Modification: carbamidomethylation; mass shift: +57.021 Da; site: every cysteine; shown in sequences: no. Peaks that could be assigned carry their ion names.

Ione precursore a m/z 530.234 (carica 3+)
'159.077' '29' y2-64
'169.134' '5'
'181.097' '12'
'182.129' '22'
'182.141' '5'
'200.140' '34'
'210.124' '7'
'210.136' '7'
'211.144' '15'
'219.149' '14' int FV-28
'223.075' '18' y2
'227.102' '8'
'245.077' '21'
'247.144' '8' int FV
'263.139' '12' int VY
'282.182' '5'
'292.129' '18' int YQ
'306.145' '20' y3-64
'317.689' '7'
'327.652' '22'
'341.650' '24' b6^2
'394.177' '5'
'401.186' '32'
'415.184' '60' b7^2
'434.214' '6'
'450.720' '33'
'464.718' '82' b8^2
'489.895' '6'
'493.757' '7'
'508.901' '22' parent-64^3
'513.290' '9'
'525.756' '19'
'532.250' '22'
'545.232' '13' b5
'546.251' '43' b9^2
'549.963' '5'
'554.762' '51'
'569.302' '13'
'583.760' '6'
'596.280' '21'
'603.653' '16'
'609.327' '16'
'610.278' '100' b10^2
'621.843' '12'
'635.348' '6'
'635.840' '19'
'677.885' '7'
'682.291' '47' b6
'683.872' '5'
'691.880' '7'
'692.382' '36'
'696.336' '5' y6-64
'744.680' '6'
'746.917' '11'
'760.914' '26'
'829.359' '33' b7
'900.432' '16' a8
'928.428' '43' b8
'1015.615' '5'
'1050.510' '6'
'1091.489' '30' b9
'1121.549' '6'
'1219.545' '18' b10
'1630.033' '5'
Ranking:
- GDSERHFVYQFM(ox)G (99%)
Modified residues: oxidation on M12
Theoretical neutral mass: 1587.6776 Da
Cleavages seen: 7 of 12
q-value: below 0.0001
Order taken from the database: G1-R5, M12-G13

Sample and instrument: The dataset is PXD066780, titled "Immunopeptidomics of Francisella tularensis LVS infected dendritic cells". No protease step here; the peptides were measured undigested. Spectrometer: Q Exactive.